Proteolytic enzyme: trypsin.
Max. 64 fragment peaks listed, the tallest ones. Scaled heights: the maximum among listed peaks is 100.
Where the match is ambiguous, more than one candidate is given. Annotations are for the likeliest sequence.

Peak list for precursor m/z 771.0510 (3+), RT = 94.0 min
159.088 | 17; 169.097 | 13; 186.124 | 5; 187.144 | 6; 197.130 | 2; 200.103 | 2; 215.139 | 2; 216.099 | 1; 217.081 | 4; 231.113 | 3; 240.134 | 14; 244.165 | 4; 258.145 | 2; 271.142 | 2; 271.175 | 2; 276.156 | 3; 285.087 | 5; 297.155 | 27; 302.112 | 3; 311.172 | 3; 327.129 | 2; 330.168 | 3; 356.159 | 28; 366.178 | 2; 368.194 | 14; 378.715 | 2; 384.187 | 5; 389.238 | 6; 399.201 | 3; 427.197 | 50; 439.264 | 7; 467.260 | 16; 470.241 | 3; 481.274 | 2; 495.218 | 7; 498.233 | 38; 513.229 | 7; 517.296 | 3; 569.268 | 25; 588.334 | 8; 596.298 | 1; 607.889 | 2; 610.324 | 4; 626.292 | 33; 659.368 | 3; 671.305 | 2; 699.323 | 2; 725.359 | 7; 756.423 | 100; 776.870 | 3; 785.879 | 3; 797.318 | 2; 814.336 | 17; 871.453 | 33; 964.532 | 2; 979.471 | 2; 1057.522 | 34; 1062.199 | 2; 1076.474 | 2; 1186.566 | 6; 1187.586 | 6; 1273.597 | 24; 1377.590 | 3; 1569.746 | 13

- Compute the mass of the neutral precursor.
  Applying (m/z − 1.00728) × 3 yields 2310.131 Da.

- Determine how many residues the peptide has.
  22 residues.

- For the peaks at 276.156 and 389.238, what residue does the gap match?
  Gap of 113.082 observed, consistent with residue mass 113.084 for leucine or isoleucine (L/I).

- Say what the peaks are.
  276.156 y2 +EK, 389.238 y3 +L, 517.296 y4 +Q, 588.334 y5 +A, 659.368 y6 +A, 756.423 y7 +P, 378.715 y7^2, 871.453 y8 +D, 1057.522 y9 +W, 1186.566 y10 +E, 1273.597 y11 +S, 1569.746 y14 +PAQ, 258.145 y2-H2O, 776.870 y14-NH3^2, 356.159 b3-NH3, 427.197 b4-NH3, 498.233 b5-NH3, 569.268 b6-NH3, 626.292 b7-NH3, 725.359 b8-NH3, 169.097 internal PA, 197.130 internal VP, 200.103 internal AQ, 216.099 internal QS, 217.081 internal SE, 240.134 internal PAA, 297.155 internal PAQ, 302.112 internal WD, 311.172 internal PAAA, 368.194 internal PAAQ, 384.187 internal PAQS, 467.260 internal PAAAGV, 481.274 internal PAAQL, 513.229 internal PAQSE

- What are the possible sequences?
  QFPAAAGVPAQSEWDPAAQLEK - secure, 99%

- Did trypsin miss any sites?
  No, none.

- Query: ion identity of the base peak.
  The ion observed at m/z 756.423 is y7. It represents the last 7 residues (PAAQLEK), charge 1+.